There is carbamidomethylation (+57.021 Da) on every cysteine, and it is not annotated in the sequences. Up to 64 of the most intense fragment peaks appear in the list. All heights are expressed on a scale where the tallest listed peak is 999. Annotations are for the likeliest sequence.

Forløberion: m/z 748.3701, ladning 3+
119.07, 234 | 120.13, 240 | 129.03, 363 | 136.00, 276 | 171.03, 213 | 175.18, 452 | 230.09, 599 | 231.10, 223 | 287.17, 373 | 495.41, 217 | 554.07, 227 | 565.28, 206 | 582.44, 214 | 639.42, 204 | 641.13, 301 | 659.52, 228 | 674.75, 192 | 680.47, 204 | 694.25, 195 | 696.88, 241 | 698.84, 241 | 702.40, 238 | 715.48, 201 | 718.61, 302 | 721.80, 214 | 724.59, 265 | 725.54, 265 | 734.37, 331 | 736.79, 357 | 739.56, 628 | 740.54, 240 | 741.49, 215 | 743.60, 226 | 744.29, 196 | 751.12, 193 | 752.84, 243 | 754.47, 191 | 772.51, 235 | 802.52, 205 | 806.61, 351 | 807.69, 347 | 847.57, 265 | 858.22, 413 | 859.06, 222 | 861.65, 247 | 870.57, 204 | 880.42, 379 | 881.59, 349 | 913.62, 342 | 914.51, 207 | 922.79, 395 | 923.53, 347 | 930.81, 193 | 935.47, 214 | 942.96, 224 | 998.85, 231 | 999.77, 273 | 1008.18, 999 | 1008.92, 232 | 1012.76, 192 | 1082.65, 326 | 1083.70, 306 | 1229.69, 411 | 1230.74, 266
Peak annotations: 120.13 is imm. F | 175.18 is y1 | 230.09 is b2 | 287.17 is b3 | 702.40 is y6-NH3 | 736.79 is y12(2+) | 772.51 is b8 | 806.61 is y7 or b15(2+) | 858.22 is y15(2+) | 922.79 is y16(2+) | 935.47 is y8 | 1082.65 is y9 | 1229.69 is y10 | 1230.74 is y10+i
Leading candidate: TQGIETAANKFFESSTQLDR
Match confidence: near certain, 99%
PTMs: none
Calculated mass: 2242.0866 Da
Share of listed intensity explained: 27%
From protein: Transmembrane protein (TGME49_269690, S8F4H5)
Location: 448-467
Observed mass: 2242.088 Da

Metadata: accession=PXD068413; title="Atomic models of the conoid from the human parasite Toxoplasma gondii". Taxonomy: Toxoplasma gondii. Proteins were cut into peptides with trypsin. Tandem mass spectra were obtained on Orbitrap Eclipse. MS2 resolution: low (0.5 m/z tolerance).